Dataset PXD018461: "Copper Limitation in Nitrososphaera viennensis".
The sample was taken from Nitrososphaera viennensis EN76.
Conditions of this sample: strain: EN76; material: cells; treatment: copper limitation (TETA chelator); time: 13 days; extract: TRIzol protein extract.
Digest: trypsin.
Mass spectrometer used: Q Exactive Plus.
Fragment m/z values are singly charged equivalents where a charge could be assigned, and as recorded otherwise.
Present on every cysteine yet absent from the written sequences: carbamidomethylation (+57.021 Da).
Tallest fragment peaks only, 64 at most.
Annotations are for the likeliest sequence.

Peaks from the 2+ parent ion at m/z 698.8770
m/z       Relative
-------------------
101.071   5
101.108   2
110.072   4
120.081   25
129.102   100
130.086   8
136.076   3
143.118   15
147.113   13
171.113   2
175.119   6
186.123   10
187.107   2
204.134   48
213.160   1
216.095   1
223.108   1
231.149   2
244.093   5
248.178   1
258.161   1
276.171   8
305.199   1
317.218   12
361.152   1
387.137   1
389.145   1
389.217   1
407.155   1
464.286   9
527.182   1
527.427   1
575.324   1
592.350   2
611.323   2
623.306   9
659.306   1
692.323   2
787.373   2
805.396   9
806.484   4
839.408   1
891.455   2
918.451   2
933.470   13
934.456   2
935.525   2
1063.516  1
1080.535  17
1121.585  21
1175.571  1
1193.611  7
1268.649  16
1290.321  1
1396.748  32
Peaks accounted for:
| m/z | ion |
|---|---|
| 147.113 | y1 |
| 204.134 | y2 |
| 317.218 | y3 |
| 464.286 | y4 |
| 592.350 | y5 |
| 806.484 | y7 |
| 935.525 | y8 |
| 1121.585 | y10 |
| 1268.649 | y11 |
| 276.171 | b2 |
| 692.323 | b6 |
| 933.470 | b8 |
| 1080.535 | b9 |
| 1193.611 | b10 |
| 129.102 | y1-H2O |
| 130.086 | y1-NH3 |
| 186.123 | y2-H2O |
| 187.107 | y2-NH3 |
| 575.324 | y5-NH3 |
| 258.161 | b2-H2O |
| 1063.516 | b9-NH3 |
| 101.108 | a1 |
| 248.178 | a2 |
| 305.199 | a3 |
| 1396.748 | prec |
| 143.118 | int IG-CO |
| 171.113 | int IG |
| 389.217 | int LQF |
| 101.071 | Q immonium |
| 120.081 | F immonium |
ID: KFGEETLQFIGK
Probability correct: 99%
Modified residues: none
Elemental formula: C65H101N15O19
Explained intensity: 86%
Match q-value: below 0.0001
Measured neutral mass: 1395.739 Da
Residues whose order the peaks leave open: G3-E4